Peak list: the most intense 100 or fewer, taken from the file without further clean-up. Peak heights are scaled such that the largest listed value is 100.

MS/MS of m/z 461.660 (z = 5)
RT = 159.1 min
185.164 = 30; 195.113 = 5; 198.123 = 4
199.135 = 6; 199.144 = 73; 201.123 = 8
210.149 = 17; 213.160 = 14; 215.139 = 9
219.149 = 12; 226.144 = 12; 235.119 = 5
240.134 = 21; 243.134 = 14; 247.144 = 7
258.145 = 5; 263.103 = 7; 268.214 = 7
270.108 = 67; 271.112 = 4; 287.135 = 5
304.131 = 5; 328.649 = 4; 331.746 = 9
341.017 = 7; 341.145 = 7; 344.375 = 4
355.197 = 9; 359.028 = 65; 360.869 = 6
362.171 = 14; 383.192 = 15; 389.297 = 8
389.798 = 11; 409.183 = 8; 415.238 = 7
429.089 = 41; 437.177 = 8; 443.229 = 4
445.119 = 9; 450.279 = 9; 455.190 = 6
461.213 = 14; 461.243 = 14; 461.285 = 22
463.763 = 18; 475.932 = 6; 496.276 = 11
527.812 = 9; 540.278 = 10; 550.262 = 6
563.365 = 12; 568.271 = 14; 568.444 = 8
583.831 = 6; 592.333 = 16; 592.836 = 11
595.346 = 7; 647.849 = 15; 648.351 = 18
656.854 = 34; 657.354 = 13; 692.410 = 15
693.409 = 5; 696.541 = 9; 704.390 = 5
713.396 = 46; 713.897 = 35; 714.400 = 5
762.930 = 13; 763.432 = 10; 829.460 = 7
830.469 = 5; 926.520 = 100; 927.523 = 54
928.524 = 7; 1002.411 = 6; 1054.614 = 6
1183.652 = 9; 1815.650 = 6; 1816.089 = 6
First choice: GGAPGDLIVVIEEKPHELFKR [confident]
Share of listed intensity explained: 54%; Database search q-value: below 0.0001; Taxon: Chlorobaculum tepidum
Labelled peaks:
* 270.108 = int PGD
* 271.112 = int PGD 13C
* 341.145 = int APGD
* 355.197 = int EKP
* 383.192 = int PGDL
* 415.238 = y6++
* 437.177 = b6-H2O
* 450.279 = y3
* 455.190 = b6
* 463.763 = y7++
* 475.932 = y11+++
* 496.276 = int PGDLI
* 527.812 = y8++
* 540.278 = a7
* 550.262 = b7-H2O
* 563.365 = y4
* 568.271 = b7
* 592.333 = y9++
* 592.836 = y9++ 13C
* 595.346 = int PGDLIV
* 647.849 = y10-H2O++
* 648.351 = y10-H2O++ 13C
* 656.854 = y10++
* 657.354 = y10++ 13C
* 692.410 = y5
* 693.409 = y5 13C
* 704.390 = y11-H2O++
* 713.396 = y11++
* 713.897 = y11++ 13C
* 714.400 = y11++ 13C2
* 762.930 = y12++
* 763.432 = y12++ 13C
* 829.460 = y6
* 830.469 = y6 13C
* 926.520 = y7
* 927.523 = y7 13C
* 928.524 = y7 13C2
* 1054.614 = y8
* 1183.652 = y9

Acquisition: Sample organism: Chlorobaculum tepidum TLS. Enzyme: trypsin. Fragmentation type: HCD.